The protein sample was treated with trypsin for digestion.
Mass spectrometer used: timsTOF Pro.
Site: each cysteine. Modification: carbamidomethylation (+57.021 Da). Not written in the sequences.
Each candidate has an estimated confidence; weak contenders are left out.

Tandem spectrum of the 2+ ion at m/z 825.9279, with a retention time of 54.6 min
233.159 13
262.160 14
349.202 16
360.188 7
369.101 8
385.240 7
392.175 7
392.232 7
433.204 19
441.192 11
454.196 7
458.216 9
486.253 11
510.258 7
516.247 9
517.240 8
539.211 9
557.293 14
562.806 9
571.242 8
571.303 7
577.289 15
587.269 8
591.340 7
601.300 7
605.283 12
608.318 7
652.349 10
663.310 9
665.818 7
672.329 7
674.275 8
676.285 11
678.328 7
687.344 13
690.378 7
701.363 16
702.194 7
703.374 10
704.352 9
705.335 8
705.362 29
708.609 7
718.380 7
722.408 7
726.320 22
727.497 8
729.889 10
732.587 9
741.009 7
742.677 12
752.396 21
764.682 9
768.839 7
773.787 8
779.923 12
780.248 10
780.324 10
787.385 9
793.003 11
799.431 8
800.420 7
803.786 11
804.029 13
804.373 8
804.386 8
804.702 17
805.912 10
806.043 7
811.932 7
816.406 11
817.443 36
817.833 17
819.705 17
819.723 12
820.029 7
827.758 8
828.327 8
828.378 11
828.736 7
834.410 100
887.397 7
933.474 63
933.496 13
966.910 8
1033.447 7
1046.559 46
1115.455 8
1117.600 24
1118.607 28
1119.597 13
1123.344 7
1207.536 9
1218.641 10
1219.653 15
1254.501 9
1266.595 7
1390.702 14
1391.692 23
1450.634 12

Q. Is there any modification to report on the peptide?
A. No modification to report.

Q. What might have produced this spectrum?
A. FLGDTALVENLETTK
Estimated probability: 0.99
Next best: none close

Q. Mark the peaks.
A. 834.410 [y7], 1046.559 [y9], 817.443 [b8], 705.362 [y6], 1118.607 [y10 isotope], 1117.600 [y10], 752.396 [y14^2], 433.204 [b4], 349.202 [y3], 577.289 [a6], 1219.653 [y11 isotope], 1390.702 [y13], 233.159 [a2], 687.344 [y13-NH3^2], 933.496 [y8], 605.283 [b6], 816.406 [y7-H2O], 1218.641 [y11], 516.247 [b5-H2O], 799.431 [b8-H2O], 587.269 [b6-H2O], 385.240 [internal TALV], 690.378 [a7], 718.380 [b7], 591.340 [y5]

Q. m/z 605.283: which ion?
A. It is b6 at m/z 605.283: the first 6 residues (FLGDTA), charge 1+.

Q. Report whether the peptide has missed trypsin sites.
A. None.

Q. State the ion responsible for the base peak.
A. m/z 834.410 is due to y7, that is, the last 7 residues (ENLETTK), charge 1+.

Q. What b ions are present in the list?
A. b4, b6, b7 and b8.